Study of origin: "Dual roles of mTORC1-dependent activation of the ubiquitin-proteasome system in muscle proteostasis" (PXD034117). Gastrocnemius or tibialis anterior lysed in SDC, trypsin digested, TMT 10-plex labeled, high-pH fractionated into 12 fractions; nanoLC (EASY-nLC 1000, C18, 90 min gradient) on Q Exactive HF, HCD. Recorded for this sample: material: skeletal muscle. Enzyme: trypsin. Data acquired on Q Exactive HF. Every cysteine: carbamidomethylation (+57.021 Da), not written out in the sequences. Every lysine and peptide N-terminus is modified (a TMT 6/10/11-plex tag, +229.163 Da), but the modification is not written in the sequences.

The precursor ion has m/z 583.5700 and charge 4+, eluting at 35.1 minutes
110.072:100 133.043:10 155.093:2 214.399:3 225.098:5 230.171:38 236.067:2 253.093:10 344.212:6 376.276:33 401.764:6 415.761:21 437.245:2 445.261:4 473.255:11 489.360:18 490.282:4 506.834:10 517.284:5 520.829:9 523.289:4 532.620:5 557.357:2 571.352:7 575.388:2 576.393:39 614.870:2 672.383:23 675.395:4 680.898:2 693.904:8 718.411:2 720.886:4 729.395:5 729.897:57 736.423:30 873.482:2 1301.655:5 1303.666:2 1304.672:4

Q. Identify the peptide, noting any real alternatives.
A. NEKPLTSDDHCSLK
Confidence in the match: secure

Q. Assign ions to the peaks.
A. {"immonium H": 110.07, "immonium C(cam)": 133.04, "int DH-CO": 225.10, "whole tag": 230.17, "int DH": 253.09, "b1": 344.21, "y1": 376.28, "b3^2+": 415.76, "y5^2+": 437.25, "a2": 445.26, "b2": 473.26, "y2": 489.36, "b5^2+": 520.83, "b10^3+": 532.62, "b6^2+": 571.35, "y3": 576.39, "b7^2+": 614.87, "b8^2+": 672.38, "y4-H2O": 718.41, "b9-H2O^2+": 720.89, "b9^2+": 729.90, "y4": 736.42, "y5": 873.48}

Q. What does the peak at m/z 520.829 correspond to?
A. What appears at m/z 520.829 is b5^2+, namely the first 5 residues (NEKPL), charge 2+.

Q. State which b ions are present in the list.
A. b1, b2, b3, b5, b6, b7, b8, b9 and b10.

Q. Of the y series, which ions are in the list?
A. y1, y2, y3, y4 and y5.